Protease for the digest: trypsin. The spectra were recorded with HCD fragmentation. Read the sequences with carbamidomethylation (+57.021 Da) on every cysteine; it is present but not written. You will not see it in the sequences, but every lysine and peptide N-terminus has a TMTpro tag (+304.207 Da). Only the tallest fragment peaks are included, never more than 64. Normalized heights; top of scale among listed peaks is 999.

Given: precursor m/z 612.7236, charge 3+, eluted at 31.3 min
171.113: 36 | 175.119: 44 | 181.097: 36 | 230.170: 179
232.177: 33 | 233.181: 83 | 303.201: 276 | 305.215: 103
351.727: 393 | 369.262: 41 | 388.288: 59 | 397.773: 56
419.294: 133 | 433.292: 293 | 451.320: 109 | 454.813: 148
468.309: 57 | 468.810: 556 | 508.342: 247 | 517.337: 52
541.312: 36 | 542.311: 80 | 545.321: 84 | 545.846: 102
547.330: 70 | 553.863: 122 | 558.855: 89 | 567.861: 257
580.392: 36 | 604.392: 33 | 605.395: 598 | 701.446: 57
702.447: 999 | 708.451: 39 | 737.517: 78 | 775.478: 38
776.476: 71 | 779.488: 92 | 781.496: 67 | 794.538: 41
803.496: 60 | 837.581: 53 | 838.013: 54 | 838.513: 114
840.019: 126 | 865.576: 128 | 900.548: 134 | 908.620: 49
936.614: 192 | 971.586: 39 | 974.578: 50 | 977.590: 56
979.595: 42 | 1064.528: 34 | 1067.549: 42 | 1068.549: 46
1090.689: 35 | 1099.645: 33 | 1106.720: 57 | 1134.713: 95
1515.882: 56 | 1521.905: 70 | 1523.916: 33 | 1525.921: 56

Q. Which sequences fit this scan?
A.
1. KGAAPTPPGK: high, 99%

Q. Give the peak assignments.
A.
mz,ion
303.201,y3++
305.215,cleaved tag
351.727,y4++
369.262,b1++
397.773,b2++
433.292,b3++
451.320,y1
468.810,b4++
508.342,y2
517.337,b5++
558.855,b6-H2O++
567.861,b6++
605.395,y3
702.447,y4
737.517,b1
794.538,b2
803.496,y5
837.581,a3
865.576,b3
900.548,y6
908.620,a4
936.614,b4
971.586,y7
1099.645,y9
1106.720,a6
1134.713,b6

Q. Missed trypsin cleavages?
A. Yes; the enzyme missed 1, after K1.